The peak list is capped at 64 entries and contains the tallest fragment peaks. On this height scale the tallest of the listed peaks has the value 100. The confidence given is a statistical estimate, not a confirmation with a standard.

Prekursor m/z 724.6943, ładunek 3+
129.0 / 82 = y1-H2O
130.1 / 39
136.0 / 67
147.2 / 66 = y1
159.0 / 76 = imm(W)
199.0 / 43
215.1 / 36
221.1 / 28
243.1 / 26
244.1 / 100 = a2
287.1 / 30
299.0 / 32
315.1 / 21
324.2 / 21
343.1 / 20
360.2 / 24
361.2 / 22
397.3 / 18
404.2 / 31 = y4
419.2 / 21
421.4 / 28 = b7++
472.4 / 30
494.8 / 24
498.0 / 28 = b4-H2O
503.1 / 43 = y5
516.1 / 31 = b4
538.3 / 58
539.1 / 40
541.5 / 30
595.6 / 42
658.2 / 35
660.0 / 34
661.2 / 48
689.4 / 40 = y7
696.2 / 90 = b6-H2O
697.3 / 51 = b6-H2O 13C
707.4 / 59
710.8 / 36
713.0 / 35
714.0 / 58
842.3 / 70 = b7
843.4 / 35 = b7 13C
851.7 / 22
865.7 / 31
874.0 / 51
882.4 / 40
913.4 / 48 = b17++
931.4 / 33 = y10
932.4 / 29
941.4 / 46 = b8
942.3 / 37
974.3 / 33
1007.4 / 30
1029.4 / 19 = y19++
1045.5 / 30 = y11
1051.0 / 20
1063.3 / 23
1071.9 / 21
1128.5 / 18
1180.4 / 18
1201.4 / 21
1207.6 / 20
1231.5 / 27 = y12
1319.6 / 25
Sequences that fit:
* DREDVVQVWNGNASVVGEAK | 0.99
Formula: C92H146N28O33
Precursor mass error: +0.2 ppm
Intensity explained: 41%
Bond coverage: 11 of 19
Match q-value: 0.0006
Measured neutral mass: 2171.061 Da

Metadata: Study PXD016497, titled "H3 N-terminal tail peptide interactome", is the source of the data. The sample material stems from Xenopus laevis. The sample: material: egg extract; extract: biotinylated H3.3 N-terminal tail peptide pull-down, streptavidin beads. Proteins were digested with trypsin. The measurements used Orbitrap Fusion as the mass spectrometer and HCD for fragmentation. Fragment masses are of low resolution, good to about 0.5 m/z.